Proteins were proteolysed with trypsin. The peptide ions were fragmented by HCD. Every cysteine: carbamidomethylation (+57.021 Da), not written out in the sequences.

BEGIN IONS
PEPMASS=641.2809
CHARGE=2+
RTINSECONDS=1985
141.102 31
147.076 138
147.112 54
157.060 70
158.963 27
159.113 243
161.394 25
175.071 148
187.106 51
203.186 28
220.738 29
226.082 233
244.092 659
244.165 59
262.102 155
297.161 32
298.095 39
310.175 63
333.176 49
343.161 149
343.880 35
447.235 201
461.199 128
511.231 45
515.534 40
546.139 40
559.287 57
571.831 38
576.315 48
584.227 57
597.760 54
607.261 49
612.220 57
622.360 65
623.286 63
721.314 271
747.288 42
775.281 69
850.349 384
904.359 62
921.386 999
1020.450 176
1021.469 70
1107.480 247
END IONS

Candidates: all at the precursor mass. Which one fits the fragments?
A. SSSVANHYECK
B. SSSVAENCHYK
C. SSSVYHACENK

B
Matched b and y ions by option: 9 for A, 13 for B and 8 for C.

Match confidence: high, 99%
Annotation: y1 +K (147.112) | y2 +Y (310.175) | y3 +H (447.235) | y4 +C (607.261) | y5 +N (721.314) | y6 +E (850.349) | y7 +A (921.386) | y7++ (461.199) | y8 +V (1020.450) | y9 +S (1107.480) | y10++ +S (597.760) | b2 +SS (175.071) | b3 +S (262.102) | y7-NH3 (904.359) | b2-H2O (157.060) | b3-H2O (244.092) | b4-H2O (343.161) | a2 (147.076) | internal SV-CO (159.113) | internal SV (187.106) | internal CH (298.095)